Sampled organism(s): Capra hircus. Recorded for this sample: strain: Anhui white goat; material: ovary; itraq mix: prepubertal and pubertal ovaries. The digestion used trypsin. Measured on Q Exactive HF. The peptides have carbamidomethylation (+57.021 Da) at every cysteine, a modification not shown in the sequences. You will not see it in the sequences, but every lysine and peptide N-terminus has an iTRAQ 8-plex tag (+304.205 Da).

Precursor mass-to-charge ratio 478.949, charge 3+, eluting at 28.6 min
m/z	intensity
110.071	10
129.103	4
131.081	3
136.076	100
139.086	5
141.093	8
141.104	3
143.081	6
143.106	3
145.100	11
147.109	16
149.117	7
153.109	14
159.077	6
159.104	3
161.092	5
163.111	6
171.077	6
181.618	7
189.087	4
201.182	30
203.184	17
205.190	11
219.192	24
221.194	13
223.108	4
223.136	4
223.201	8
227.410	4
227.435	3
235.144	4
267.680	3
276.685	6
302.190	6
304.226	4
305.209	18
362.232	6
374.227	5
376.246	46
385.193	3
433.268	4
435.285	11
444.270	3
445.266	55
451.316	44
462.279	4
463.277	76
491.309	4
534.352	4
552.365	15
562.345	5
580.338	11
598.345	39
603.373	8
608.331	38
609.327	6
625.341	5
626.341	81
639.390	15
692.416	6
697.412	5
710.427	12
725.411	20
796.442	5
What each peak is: 451.316 -> y1, 552.365 -> y2, 276.685 -> y2(2+), 639.390 -> y3, 710.427 -> y4, 376.246 -> b1, 463.277 -> b2, 626.341 -> b3, 725.411 -> b4, 796.442 -> b5, 534.352 -> y2-18, 267.680 -> y2-18(2+), 692.416 -> y4-18, 445.266 -> b2-18, 608.331 -> b3-18, 435.285 -> a2, 598.345 -> a3, 697.412 -> a4, 131.081 -> int AS-28, 159.077 -> int AS, 161.092 -> int ST-28, 189.087 -> int ST, 136.076 -> immonium Y, 305.209 -> cleaved tag
Suggested sequence: ASYVASTK (confidence 99%)
Modifications: only the fixed ones; Cleavages seen: 7 of 7